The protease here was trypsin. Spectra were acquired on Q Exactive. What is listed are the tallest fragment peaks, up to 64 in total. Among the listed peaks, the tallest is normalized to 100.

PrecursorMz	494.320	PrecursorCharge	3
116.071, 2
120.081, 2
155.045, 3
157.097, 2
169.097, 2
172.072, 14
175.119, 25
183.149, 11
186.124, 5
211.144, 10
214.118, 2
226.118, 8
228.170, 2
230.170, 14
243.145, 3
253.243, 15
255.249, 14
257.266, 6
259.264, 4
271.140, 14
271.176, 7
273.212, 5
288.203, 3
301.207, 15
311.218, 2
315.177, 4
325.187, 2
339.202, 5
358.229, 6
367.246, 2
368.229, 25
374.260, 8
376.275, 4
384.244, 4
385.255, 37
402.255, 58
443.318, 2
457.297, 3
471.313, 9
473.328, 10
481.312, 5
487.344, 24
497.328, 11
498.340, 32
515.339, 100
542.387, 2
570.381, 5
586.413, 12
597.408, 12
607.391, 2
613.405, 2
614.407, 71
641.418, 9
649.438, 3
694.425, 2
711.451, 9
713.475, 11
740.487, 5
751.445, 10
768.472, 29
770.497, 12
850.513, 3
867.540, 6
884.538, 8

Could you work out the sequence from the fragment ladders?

Converting the precursor at m/z 494.320 (3+) to neutral mass gives 1479.938 Da.

y-ion ladder, read starting at the C-terminus, from H2O plus a proton (19.018):
y1 175.119: +156.101 = R
y2 288.203: +113.084 = L/I
y3 385.255: +97.052 = P
y4 498.340: +113.085 = L/I
y5 597.408: +99.068 = V
y6 711.451: +114.043 = N
y7 768.472: +57.021 = G
y8 867.540: +99.068 = V
Remainder from the last y ion to MH+: 613.41 = a stretch that the mass alone does not identify

b ladder (N-terminus first), start = proton (1.007):
b1 301.207: +300.200 = A with the terminal +229.16
b2 402.255: +101.048 = T
b3 515.339: +113.084 = L/I
b4 614.407: +99.068 = V
b5 713.475: +99.068 = V
b6 770.497: +57.022 = G
b7 884.538: +114.041 = N

The matched peptide reads [TMT6plex]-ATLVVGNVLPLR and has a calculated mass of 1479.934 Da. The steps do not tell L from I, so the letters chosen there are not shown by the ladders.

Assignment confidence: 0.99
Peak assignments: 157.097 [int VG], 172.072 [int GN], 175.119 [y1], 183.149 [int LP-CO], 186.124 [int NV-CO], 211.144 [int LP], 214.118 [int NV], 230.170 [tag ion], 271.140 [int VGN], 271.176 [y2-NH3], 273.212 [a1], 288.203 [y2], 301.207 [b1], 367.246 [y3-H2O], 368.229 [y3-NH3], 374.260 [a2], 384.244 [b2-H2O], 385.255 [y3], 402.255 [b2], 481.312 [y4-NH3], 487.344 [a3], 497.328 [b3-H2O], 498.340 [y4], 515.339 [b3], 586.413 [a4], 597.408 [y5], 614.407 [b4], 694.425 [y6-NH3], 711.451 [y6], 713.475 [b5], 751.445 [y7-NH3], 768.472 [y7], 770.497 [b6], 850.513 [y8-NH3], 867.540 [y8], 884.538 [b7]